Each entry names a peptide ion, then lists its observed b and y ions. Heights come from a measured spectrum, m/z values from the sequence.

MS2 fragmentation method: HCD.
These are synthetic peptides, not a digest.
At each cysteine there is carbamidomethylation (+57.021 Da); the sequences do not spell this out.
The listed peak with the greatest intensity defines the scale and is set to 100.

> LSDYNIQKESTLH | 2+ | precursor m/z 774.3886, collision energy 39
[156.077,100] "y1"
[316.150,17] "b3"
[269.161,13] "y2"
[457.241,10] "y4"
[714.378,7] "y6"
[201.123,7] "b2"
[593.257,7] "b5"
[586.283,6] "y5"
[370.208,3] "y3"
[842.437,3] "y7"
[955.521,3] "y8"
[706.341,2] "b6"
[479.214,2] "b4"
[1069.564,1] "y9"
[535.285,1] "y9^2"
[1091.537,1] "b9"
[357.693,1] "y6^2"
[1347.654,1] "y11"
[421.722,1] "y7^2"
[834.399,1] "b7"
[1232.627,1] "y10"
[616.817,1] "y10^2"

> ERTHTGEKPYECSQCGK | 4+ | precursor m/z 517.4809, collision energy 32
[579.255,100] "y5"
[739.286,94] "y6"
[721.806,77] "y12^2"
[524.258,73] "b4"
[262.632,59] "b4^2"
[364.165,49] "y3"
[772.329,45] "y13^2"
[313.156,45] "b5^2"
[1128.445,37] "y9"
[868.329,33] "y7"
[492.223,33] "y4"
[443.546,30] "b11^3"
[204.134,30] "y2"
[664.815,29] "b11^2"
[470.236,28] "b8^2"
[496.889,26] "b12^3"
[147.113,23] "y1"
[370.147,21] "y6^2"
[788.346,20] "b13^2"
[564.726,19] "y9^2"
[568.586,17] "b14^3"
[525.900,17] "b13^3"
[628.774,16] "y10^2"
[852.376,12] "b14^2"
[811.369,11] "b7"
[400.532,10] "b10^3"
[600.294,10] "b10^2"
[744.830,10] "b12^2"
[341.667,10] "b6^2"
[406.188,9] "b7^2"
[693.295,8] "y11^2"
[515.222,8] "y13^3"
[1031.392,7] "y8"
[346.177,7] "b9^3"

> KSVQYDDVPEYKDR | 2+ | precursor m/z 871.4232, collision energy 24
[807.376,100] "y13^2"
[807.400,100] "y6"
[906.468,45] "y7"
[836.378,40] "b7"
[935.447,31] "b8"
[1299.585,30] "y10"
[1021.495,24] "y8"
[1136.522,24] "y9"
[175.119,24] "y1"
[763.860,20] "y12^2"
[721.352,17] "b6"
[581.304,14] "y4"
[1567.728,14] "b13"
[1427.644,12] "y11"
[606.325,9] "b5"
[315.203,8] "b3"
[1161.542,8] "b10"
[714.326,7] "y11^2"
[443.261,6] "b4"
[1613.744,5] "y13"
[290.146,4] "y2"
[216.134,4] "b2"
[418.241,3] "y3"